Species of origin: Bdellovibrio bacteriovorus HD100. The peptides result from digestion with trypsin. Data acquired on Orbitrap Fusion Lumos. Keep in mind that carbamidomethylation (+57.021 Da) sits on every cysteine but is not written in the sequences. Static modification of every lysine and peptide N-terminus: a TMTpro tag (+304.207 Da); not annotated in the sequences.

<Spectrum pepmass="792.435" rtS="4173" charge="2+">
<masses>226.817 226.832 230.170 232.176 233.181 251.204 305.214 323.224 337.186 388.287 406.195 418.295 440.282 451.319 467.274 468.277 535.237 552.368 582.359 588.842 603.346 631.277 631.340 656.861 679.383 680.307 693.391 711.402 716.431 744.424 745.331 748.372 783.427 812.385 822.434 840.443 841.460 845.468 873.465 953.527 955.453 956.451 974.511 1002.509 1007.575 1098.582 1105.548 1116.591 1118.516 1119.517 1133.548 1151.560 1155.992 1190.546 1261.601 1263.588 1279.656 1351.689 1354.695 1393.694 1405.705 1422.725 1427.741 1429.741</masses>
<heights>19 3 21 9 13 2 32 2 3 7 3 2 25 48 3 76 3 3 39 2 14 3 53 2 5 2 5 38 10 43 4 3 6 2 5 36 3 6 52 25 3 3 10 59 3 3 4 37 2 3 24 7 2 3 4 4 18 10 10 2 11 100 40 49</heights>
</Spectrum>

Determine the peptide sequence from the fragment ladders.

Precursor m/z 792.435 at 2+ works out to 1582.855 Da neutral mass.

The y ladder begins at 19.018 (water plus a proton) and is read from the C-terminus:
y1 451.319: +432.301 = K(+304.21)
y2 582.359: +131.040 = M
y3 711.402: +129.043 = E
y4 840.443: +129.041 = E
y5 953.527: +113.084 = L/I
y6 1116.591: +163.064 = Y
Interval from the last y ion to the full peptide (MH+): 467.27 = Y with the terminal +304.21

Stepping through the b ions from the N-terminus, beginning from a proton (1.007):
b1 468.277: +467.270 = Y with the terminal +304.21
b2 631.340: +163.063 = Y
b3 744.424: +113.084 = L/I
b4 873.465: +129.041 = E
b5 1002.509: +129.044 = E
b6 1133.548: +131.039 = M
Going from the last b ion to the whole peptide (MH+ minus water): 432.30 = K(+304.21)

So the match is YYLEEMK, and its mass works out to 1582.856 Da. Telling L from I takes more than these masses.

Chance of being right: 0.99
Matched peaks: 468.277 -> b1, 1002.509 -> b5, 631.340 -> b2, 873.465 -> b4, 451.319 -> y1, 744.424 -> b3, 582.359 -> y2, 711.402 -> y3, 1116.591 -> y6, 840.443 -> y4, 305.214 -> intact tag, 953.527 -> y5, 440.282 -> a1, 1133.548 -> b6, 603.346 -> a2, 974.511 -> a5, 716.431 -> a3, 845.468 -> a4, 783.427 -> precursor-H2O^2, 822.434 -> y4-H2O, 693.391 -> y3-H2O, 1105.548 -> a6, 1098.582 -> y6-H2O, 535.237 -> internal YLEE, 406.195 -> internal YLE